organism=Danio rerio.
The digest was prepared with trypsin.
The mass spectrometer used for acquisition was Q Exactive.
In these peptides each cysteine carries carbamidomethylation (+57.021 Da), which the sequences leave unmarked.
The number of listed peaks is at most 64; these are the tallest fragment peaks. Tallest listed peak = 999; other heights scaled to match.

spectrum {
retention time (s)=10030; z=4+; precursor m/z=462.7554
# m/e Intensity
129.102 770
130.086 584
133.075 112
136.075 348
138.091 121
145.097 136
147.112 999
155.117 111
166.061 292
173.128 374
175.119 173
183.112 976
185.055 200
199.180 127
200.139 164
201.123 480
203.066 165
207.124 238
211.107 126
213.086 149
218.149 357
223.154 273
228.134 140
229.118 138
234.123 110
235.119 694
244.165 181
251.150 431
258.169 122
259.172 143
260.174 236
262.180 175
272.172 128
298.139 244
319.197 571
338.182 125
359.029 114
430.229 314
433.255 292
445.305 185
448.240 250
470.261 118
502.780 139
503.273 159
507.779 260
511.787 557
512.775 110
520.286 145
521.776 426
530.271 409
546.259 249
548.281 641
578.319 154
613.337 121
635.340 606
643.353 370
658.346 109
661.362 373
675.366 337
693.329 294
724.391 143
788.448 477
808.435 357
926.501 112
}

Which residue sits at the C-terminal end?
Lysine (K)

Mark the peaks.
147.11 [y1 +K]; 218.15 [y2 +A]; 319.20 [y3 +T]; 448.24 [y4 +E]; 675.37 [y6 +NI]; 338.18 [y6++]; 788.45 [y7 +I]; 511.79 [y9++ +PH]; 229.12 [b2 +EV]; 129.10 [y1-H2O]; 130.09 [y1-NH3]; 200.14 [y2-H2O]; 430.23 [y4-H2O]; 658.35 [y6-NH3]; 502.78 [y9-H2O++]; 503.27 [y9-NH3++]; 211.11 [b2-H2O]; 548.28 [b5-H2O]; 661.36 [b6-H2O]; 808.44 [b7-H2O]; 521.78 [b9-H2O++]; 578.32 [b10-H2O++]; 635.34 [b11-H2O++]; 201.12 [a2]; 207.12 [internal PH-CO]; 223.15 [internal LH-CO]; 228.13 [internal IN]; 235.12 [internal PH]; 251.15 [internal LH]; 470.26 [internal INIE]

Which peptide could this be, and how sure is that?
EVLHSLFPHINIETAK (99%)

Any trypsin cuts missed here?
None.

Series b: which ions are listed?
b2.

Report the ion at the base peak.
m/z 147.112 = y1; the last residue (K), charge 1+.

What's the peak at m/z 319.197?
That peak, m/z 319.197, is y3: the last 3 residues (TAK), charge 1+.